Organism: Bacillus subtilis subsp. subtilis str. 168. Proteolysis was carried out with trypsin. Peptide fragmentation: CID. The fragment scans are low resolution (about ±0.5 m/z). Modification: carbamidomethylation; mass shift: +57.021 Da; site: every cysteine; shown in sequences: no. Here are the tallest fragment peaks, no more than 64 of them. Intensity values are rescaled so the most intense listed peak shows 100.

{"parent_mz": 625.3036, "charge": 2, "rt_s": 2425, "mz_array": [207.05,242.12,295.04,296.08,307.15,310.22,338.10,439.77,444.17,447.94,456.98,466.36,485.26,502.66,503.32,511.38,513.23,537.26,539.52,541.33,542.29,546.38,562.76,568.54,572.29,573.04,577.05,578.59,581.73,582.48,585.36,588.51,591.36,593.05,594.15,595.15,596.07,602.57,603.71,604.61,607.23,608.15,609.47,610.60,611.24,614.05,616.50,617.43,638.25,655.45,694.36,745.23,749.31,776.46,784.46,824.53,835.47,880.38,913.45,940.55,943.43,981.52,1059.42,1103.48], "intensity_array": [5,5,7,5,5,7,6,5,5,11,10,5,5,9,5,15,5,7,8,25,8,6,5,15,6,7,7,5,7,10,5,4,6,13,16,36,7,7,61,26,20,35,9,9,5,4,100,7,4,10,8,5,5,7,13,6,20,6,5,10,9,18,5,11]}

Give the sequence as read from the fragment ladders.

The neutral mass of the precursor (m/z 625.3036, 2+) is 1248.593 Da.

The y series goes from the C-terminus, and its starting value is water plus a proton (19.018):
y2 307.15: +288.13 = a gap (could be C(+57.02) + K/Q, in either order)
y3 444.17: +137.02 = H
y4 541.33: +97.16 = P
y5 655.45: +114.12 = N
y6 784.46: +129.01 = E
Subtracting the last y ion from MH+: 465.14 = residues left unassigned

Series: b; read from: N-terminus; start: a proton (1.007):
b? 338.10: +337.09 = residues left unassigned
b? 466.36: +128.26 = K/Q
b? 595.15: +128.79 = E
b? 943.43: +348.28 = residues left unassigned
b? 1103.48: +160.05 = C(+57.02)
From the final b ion to the whole peptide (MH+ minus water): 128.11 = K/Q

Combined: [gap 337.09](K/Q)ENPHC(K/Q). These steps give only the mass of each gap.

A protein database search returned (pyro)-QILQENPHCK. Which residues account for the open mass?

Gap 337.09 -> (pyro)-QIL (337.200)
Total: 1248.592 Da calculated, 1248.593 Da from the precursor.

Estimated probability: 99%
Fragment assignments: 307.15 [y2], 444.17 [y3], 541.33 [y4], 655.45 [y5], 784.46 [y6], 456.98 [y7++], 513.23 [y8++], 338.10 [b3], 466.36 [b4], 595.15 [b5], 943.43 [b8], 1103.48 [b9], 638.25 [y5-NH3], 207.05 [b2-H2O], 310.22 [a3], 616.50 [parent-H2O++], 542.29 [y4 isotope], 596.07 [b5 isotope]